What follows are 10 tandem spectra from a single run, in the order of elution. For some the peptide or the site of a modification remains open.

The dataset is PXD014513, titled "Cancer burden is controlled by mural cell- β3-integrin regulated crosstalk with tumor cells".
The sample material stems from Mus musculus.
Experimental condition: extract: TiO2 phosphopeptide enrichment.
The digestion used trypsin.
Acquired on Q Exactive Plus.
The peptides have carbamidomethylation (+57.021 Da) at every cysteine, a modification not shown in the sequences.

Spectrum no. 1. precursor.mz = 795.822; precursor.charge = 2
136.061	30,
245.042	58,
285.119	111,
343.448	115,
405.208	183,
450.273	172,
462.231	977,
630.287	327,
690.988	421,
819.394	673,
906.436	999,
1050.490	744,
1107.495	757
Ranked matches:
  T(ph)NSTGGSSGNSVGGGSGK - low
  TNS(ph)TGGSSGNSVGGGSGK - low
From protein: ELKS/Rab6-interacting/CAST family member 1 (Erc1, Q99MI1)
Peak assignments, taking the likeliest candidate:
405.208: y5
462.231: y6
819.394: y10
906.436: y11
1050.490: y13
1107.495: y14
285.119: b3-H3PO4

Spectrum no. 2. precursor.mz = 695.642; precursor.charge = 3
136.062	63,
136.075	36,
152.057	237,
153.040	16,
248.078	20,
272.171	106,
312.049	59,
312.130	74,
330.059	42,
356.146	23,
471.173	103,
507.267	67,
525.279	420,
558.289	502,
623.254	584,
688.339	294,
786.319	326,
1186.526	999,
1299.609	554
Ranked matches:
  KGESGVPEEDTGLYPSS(ph)PR - moderate
  KGESGVPEEDTGLYPS(ph)SPR - very low
From protein: LysM and putative peptidoglycan-binding domain-containing protein 1 (Lysmd1, Q9D0E3)
Peak assignments, taking the likeliest candidate:
272.171: y2
623.254: y5
312.130: y5++
786.319: y6
558.289: b6
1186.526: b12
1299.609: b13
525.279: y5-H3PO4
688.339: y6-H3PO4
356.146: internal PEE
471.173: internal PEED
136.075: imm Y

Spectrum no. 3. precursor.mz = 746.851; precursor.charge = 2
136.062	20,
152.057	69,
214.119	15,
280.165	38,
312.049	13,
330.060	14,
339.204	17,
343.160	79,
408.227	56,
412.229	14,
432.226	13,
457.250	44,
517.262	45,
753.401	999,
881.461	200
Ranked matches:
  SFS(ph)PLQPGAAPQGR - low
  S(ph)FSPLQPGAAPQGR - very low
Peak assignments, taking the likeliest candidate:
457.250: y4
753.401: y8
881.461: y9
339.204: internal PLQ

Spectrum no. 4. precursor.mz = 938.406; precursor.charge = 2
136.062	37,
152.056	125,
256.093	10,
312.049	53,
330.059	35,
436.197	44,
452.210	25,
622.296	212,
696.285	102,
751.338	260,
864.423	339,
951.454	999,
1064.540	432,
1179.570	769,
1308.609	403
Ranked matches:
  LTS(ph)DAEDLSLESVCTR - low
  LT(ph)SDAEDLSLESVCTR - low
From protein: Bromodomain and WD repeat-containing protein 1 (Brwd1, Q921C3)
Peak assignments, taking the likeliest candidate:
436.197: y3
622.296: y5
751.338: y6
864.423: y7
951.454: y8
1064.540: y9
1179.570: y10
1308.609: y11

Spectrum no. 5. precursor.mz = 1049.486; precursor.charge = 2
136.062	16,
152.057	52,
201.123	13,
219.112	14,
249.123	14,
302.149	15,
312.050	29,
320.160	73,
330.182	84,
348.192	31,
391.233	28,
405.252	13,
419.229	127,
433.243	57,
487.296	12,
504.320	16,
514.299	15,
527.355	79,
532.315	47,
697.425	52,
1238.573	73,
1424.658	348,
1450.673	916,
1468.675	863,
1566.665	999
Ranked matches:
  VTFALPDDEAEDTS(ph)PLAVK - moderate
  VTFALPDDEAEDT(ph)SPLAVK - very low
From protein: U3 small nucleolar ribonucleoprotein protein MPP10 (Mphosph10, Q810V0)
Peak assignments, taking the likeliest candidate:
527.355: y5
1566.665: y14
201.123: b2
348.192: b3
419.229: b4
532.315: b5
697.425: y7-H3PO4
1468.675: y14-H3PO4
330.182: b3-H2O
514.299: b5-H2O
391.233: a4
504.320: a5
219.112: internal FA
249.123: internal TF
302.149: internal TFA-H2O
320.160: internal TFA
433.243: internal TFAL

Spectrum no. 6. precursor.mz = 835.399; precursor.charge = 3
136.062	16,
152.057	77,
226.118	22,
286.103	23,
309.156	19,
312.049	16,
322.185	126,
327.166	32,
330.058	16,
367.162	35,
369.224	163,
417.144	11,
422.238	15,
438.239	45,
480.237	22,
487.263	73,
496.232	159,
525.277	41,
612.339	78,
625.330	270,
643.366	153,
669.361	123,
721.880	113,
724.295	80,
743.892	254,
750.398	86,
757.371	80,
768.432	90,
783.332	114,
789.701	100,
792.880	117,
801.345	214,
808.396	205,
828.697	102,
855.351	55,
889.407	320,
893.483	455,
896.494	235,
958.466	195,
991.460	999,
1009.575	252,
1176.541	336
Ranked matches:
  DSTMNLNIPQTLGQPGLTSS(ph)PPR - high
From protein: FYVE, RhoGEF and PH domain-containing protein 4 (Fgd4, Q91ZT5)
Peak assignments:
369.224: y3
724.295: y6
991.460: y9
496.232: y9++
1176.541: y11
808.396: y15++
889.407: b8
525.277: y5-H3PO4
893.483: y9-H3PO4
286.103: b3-H2O
417.144: b4-H2O
226.118: internal PQ
309.156: internal PQT-H2O
327.166: internal PQT
625.330: internal PQTLGQ

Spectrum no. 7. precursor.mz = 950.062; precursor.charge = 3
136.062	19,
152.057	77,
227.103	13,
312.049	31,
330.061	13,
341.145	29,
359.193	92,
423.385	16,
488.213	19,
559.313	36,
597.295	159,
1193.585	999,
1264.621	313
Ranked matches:
  QITQEDDDS(ph)DEEVAPENFFSLPDK - low
  QIT(ph)QEDDDSDEEVAPENFFSLPDK - very low
Peak assignments, taking the likeliest candidate:
359.193: y3
559.313: y5
1193.585: y10
597.295: y10++
1264.621: y11
227.103: internal PE
341.145: internal PEN
488.213: internal PENF

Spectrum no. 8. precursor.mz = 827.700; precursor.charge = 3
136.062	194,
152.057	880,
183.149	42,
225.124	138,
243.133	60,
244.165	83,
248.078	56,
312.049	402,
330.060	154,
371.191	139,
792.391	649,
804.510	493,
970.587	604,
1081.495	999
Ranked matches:
  (ac)-SLQYGAEETPLAGS(ph)YGAADSFPK - low
Peak assignments:
244.165: y2
792.391: y8
243.133: b2
371.191: b3
1081.495: y11-H3PO4
225.124: b2-H2O

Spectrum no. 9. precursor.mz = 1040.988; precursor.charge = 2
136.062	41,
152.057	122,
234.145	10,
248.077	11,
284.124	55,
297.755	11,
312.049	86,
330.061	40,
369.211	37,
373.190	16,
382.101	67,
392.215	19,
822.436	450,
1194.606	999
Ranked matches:
  S(ph)VDIFGSTPFQPFSVSASK - high
From protein: BMP-2-inducible protein kinase (Bmp2k, Q91Z96)
Peak assignments:
234.145: y2
392.215: y4
822.436: y8
1194.606: y11
382.101: b3
284.124: b3-H3PO4

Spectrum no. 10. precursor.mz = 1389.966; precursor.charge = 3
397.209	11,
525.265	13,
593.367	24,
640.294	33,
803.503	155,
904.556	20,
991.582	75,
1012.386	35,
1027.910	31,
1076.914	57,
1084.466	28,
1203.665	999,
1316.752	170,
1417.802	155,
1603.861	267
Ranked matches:
  GEIPEGLQDWEEGREDS(ph)EADELGETLPDSTPLGLYLK - high
From protein: Nestin (Nes, Q6P5H2)
Peak assignments:
593.367: y5
803.503: y7
904.556: y8
991.582: y9
1203.665: y11
1316.752: y12
1417.802: y13
1603.861: y15
397.209: b4
525.265: internal PEGLQ
640.294: internal PEGLQD